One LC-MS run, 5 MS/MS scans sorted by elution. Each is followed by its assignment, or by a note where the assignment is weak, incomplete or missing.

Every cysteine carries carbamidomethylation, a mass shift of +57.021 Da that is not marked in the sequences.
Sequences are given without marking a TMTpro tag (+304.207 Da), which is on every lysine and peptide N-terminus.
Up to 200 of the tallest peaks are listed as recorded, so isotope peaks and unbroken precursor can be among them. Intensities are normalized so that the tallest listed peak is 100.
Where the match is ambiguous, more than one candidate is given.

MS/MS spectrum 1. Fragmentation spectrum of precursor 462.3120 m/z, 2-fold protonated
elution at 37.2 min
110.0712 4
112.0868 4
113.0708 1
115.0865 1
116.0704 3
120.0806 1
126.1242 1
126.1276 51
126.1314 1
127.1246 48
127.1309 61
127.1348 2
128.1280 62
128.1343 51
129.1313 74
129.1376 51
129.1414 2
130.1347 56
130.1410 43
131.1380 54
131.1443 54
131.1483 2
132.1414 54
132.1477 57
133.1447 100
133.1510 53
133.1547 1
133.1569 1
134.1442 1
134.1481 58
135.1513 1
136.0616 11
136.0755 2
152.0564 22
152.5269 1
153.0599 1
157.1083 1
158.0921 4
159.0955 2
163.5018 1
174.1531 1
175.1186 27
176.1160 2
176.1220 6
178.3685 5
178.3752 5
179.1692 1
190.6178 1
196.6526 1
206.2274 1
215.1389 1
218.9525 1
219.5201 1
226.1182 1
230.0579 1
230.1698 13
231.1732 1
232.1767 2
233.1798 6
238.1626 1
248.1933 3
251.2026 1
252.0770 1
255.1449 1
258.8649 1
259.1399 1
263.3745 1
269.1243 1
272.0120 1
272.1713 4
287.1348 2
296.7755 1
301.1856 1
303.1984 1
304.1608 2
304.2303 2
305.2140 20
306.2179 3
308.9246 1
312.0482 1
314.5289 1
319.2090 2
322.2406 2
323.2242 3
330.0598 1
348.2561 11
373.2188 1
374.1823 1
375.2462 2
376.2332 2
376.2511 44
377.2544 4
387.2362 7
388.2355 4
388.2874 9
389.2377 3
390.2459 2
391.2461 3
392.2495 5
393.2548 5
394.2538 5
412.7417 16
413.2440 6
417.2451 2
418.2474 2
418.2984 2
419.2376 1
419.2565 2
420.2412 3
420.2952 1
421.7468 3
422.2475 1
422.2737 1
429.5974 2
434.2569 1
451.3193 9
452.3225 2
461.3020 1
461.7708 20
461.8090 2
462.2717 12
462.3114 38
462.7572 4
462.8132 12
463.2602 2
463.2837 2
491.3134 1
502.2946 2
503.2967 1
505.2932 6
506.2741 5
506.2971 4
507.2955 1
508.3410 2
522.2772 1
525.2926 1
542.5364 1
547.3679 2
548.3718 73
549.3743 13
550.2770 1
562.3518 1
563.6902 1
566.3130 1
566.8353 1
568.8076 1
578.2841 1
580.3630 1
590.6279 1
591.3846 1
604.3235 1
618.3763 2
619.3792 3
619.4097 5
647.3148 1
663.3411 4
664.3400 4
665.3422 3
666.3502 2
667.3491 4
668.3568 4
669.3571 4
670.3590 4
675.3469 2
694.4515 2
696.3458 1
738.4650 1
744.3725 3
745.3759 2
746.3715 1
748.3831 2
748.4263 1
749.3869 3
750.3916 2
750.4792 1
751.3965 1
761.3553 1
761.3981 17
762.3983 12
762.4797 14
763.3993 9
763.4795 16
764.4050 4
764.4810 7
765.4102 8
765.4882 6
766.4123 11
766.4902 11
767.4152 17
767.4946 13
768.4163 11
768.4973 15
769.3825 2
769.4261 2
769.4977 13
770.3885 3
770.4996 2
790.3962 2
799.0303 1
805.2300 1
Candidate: unidentified

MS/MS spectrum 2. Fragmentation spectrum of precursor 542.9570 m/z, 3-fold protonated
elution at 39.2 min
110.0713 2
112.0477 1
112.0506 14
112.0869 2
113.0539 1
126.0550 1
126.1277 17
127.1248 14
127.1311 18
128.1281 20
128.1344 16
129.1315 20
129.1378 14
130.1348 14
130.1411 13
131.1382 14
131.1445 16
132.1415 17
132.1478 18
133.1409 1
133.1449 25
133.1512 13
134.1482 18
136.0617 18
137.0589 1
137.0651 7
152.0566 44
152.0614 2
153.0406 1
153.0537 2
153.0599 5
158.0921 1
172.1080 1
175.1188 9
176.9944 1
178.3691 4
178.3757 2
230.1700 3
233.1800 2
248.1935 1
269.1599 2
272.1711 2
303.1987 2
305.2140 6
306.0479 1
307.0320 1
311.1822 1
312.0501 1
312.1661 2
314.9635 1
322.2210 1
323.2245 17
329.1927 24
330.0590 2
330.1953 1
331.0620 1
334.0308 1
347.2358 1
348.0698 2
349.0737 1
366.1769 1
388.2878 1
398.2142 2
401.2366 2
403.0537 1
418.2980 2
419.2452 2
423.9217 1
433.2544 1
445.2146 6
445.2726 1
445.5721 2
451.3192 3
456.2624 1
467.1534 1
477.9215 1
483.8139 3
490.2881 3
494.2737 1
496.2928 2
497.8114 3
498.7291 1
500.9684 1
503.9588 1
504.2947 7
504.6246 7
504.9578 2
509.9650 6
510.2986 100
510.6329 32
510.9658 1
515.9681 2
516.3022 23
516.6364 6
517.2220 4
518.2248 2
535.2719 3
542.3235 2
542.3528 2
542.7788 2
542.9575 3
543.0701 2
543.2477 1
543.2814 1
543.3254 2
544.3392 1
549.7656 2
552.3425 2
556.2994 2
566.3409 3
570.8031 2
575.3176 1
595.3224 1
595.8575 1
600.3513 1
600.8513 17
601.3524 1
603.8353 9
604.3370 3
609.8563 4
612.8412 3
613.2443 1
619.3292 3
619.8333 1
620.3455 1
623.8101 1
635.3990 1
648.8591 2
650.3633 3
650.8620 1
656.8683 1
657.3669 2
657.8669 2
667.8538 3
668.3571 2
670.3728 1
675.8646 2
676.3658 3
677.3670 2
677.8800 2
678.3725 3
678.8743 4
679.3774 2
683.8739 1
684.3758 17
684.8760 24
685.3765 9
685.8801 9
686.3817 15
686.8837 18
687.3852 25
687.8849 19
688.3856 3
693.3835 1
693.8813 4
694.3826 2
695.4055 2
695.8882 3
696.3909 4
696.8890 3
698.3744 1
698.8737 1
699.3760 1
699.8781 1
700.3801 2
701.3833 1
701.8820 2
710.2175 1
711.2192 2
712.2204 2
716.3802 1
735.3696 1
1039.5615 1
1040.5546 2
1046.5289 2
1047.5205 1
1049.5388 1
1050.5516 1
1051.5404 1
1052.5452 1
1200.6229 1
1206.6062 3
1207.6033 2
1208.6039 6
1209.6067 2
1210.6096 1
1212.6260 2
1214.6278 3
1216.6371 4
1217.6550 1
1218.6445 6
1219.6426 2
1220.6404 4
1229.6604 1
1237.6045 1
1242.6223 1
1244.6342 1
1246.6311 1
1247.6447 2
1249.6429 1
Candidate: unidentified

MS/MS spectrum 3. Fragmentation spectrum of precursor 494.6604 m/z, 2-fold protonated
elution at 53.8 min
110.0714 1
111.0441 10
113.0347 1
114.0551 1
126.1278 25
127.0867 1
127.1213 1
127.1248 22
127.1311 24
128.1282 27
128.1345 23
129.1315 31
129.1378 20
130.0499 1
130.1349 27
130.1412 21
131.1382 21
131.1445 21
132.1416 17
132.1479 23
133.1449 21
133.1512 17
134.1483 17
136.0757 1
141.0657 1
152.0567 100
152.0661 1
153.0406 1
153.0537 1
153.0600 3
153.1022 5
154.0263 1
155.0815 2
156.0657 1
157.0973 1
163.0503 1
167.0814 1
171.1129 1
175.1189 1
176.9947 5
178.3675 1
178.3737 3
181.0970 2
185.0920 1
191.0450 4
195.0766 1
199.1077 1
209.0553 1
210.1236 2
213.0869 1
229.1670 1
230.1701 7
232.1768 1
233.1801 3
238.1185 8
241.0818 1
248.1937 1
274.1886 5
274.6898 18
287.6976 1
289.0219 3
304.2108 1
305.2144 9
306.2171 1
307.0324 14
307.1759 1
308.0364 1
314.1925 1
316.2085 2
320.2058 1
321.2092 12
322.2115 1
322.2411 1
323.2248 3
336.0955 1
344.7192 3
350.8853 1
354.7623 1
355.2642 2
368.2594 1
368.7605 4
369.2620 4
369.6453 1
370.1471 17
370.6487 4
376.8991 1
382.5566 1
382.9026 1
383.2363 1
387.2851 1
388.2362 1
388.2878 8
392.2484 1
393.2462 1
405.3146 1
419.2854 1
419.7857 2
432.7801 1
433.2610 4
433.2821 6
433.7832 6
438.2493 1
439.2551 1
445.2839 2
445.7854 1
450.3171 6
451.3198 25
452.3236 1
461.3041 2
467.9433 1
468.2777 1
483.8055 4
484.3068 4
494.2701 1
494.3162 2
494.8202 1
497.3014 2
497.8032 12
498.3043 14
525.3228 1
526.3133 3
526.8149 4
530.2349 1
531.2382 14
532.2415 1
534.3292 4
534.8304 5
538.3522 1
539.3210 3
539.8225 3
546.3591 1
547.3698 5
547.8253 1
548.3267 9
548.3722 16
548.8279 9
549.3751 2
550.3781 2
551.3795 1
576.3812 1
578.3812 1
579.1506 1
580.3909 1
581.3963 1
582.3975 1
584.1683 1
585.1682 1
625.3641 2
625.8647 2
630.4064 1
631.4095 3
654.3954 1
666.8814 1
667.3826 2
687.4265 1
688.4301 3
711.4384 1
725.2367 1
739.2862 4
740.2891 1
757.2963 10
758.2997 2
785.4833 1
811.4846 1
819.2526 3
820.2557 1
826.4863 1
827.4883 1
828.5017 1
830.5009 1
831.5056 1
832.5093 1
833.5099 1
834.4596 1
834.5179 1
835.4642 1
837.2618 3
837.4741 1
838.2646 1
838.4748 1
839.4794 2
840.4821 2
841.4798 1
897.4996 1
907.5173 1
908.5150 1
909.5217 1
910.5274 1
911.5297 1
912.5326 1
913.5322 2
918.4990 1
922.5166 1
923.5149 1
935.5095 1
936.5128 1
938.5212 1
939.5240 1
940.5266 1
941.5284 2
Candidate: unidentified

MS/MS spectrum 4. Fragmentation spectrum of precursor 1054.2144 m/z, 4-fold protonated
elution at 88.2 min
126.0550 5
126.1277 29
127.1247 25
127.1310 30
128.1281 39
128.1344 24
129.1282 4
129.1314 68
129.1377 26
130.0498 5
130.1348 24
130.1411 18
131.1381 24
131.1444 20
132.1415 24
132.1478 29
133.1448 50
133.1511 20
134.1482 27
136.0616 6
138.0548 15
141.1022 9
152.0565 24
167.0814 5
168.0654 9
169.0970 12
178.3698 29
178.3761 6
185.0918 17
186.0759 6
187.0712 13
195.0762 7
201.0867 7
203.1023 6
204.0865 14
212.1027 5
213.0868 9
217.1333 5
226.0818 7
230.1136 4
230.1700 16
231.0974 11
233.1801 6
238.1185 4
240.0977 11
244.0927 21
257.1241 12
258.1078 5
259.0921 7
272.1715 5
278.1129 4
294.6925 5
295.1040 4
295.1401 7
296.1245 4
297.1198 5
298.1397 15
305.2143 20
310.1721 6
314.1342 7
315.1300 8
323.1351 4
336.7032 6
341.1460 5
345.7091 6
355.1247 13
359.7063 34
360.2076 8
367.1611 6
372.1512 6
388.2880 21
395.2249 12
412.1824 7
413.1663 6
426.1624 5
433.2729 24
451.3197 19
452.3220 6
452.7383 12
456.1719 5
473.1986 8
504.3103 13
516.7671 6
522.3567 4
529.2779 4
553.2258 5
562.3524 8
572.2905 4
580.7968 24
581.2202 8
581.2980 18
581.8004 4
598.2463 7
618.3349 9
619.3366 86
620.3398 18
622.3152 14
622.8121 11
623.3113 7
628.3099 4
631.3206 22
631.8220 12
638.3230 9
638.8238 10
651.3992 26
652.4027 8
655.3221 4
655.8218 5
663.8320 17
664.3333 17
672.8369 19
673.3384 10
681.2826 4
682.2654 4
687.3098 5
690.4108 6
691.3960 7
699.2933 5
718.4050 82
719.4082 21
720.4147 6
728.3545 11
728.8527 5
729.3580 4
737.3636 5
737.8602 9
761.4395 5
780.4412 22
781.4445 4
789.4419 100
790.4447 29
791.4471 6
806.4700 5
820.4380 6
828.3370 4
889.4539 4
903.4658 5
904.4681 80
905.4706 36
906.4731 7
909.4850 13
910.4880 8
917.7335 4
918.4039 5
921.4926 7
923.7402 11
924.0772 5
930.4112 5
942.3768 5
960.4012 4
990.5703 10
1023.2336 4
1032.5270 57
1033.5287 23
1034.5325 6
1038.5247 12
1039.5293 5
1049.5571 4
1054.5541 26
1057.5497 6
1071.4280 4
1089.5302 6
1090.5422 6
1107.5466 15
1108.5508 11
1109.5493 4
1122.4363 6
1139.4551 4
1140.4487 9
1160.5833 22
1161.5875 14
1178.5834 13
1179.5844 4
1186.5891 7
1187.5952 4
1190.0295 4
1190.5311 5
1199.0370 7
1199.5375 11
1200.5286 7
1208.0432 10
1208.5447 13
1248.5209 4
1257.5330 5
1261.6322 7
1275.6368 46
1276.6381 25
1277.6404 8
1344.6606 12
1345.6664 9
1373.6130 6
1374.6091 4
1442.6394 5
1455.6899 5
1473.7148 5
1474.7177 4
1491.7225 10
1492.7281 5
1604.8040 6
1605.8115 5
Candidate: QARELS(ph)GSCDHQEGM(ox)SSDDELSPAEM(ox)TNFHK (speculative, 20%) or QARELSGS(ph)CDHQEGM(ox)SSDDELSPAEM(ox)TNFHK (speculative, 10%)
The fragments leave the site open.
Labelled peaks for the leading candidate: 789.4419 [b4], 718.4050 [y3-NH3], 129.1314 [tag reporter], 133.1448 [tag reporter], 1275.6368 [b9-H3PO4], 128.1281 [tag reporter], 359.7063 [y3-NH3++], 127.1310 [tag reporter], 132.1478 [tag reporter], 126.1277 [tag reporter], 790.4447 [b4 M+1], 134.1482 [tag reporter], 129.1377 [tag reporter], 1276.6381 [b9-H3PO4 M+1], 127.1247 [tag reporter], 130.1348 [tag reporter], 128.1344 [tag reporter], 132.1415 [tag reporter], 131.1381 [tag reporter], 433.2729 [b1], 719.4082 [y3-NH3 M+1], 133.1511 [tag reporter], 131.1444 [tag reporter], 305.2143 [cleaved tag], 451.3197 [y1], 130.1411 [tag reporter], 504.3103 [b2], 395.2249 [b4++], 638.8238 [b9-H3PO4++ M+1], 638.3230 [b9-H3PO4++], 1277.6404 [b9-H3PO4 M+2], 360.2076 [y3-NH3++ M+1], 1373.6130 [b9], 791.4471 [b4 M+2], 1122.4363 [b27+++], 452.3220 [y1 M+1], 720.4147 [y3-NH3 M+2], 687.3098 [b9++], 294.6925 [y2++], 1374.6091 [b9 M+1], 129.1282 [tag reporter]

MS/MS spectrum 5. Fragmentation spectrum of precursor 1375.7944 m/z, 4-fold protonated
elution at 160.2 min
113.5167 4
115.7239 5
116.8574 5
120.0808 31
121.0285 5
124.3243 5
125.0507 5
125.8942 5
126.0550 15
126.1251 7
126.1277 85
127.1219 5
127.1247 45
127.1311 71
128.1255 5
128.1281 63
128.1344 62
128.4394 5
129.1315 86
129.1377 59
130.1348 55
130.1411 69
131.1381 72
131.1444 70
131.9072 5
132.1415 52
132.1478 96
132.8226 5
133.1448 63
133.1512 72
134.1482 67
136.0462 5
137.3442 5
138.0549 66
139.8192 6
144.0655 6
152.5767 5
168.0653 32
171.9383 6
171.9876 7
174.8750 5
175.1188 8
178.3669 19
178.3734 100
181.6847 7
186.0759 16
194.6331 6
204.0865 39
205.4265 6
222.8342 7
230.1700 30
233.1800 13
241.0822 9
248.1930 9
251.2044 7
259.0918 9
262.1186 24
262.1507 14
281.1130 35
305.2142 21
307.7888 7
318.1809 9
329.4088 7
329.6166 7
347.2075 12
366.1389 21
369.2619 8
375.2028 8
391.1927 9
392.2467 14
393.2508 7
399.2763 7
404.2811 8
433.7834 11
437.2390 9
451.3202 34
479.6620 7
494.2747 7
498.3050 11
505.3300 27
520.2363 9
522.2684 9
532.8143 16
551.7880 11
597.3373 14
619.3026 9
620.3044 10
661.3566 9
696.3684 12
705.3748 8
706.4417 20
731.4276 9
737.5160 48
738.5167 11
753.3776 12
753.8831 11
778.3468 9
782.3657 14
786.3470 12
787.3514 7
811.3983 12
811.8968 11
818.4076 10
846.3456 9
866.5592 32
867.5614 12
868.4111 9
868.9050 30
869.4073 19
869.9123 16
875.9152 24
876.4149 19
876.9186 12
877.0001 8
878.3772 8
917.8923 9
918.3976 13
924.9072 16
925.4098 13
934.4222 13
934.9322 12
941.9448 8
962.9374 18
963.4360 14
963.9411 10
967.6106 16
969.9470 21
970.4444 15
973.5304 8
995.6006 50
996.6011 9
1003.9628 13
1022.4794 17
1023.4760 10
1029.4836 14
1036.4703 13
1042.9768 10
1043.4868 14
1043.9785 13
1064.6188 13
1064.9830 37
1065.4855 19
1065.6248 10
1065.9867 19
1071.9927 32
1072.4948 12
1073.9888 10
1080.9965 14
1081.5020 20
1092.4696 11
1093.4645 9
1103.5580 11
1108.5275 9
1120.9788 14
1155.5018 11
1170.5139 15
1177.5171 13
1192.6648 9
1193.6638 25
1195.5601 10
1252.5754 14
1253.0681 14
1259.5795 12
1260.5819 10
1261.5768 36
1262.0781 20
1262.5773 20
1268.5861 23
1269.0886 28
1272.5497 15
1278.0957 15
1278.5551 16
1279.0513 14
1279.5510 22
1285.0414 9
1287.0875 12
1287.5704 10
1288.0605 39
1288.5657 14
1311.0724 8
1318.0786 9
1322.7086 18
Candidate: not identified

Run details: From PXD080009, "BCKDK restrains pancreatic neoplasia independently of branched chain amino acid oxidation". Organism(s): Mus musculus. Mouse pancreas tissue from a KRAS G12D PanIN model was analysed to study the role of BCKDK and BCKDH complex loss in pancreatic neoplasia. Phosphopeptides were enriched and quantified with TMT 16-plex labelling. The protease here was trypsin. Mass spectrometer: Orbitrap Fusion Lumos. Fragmentation method: HCD.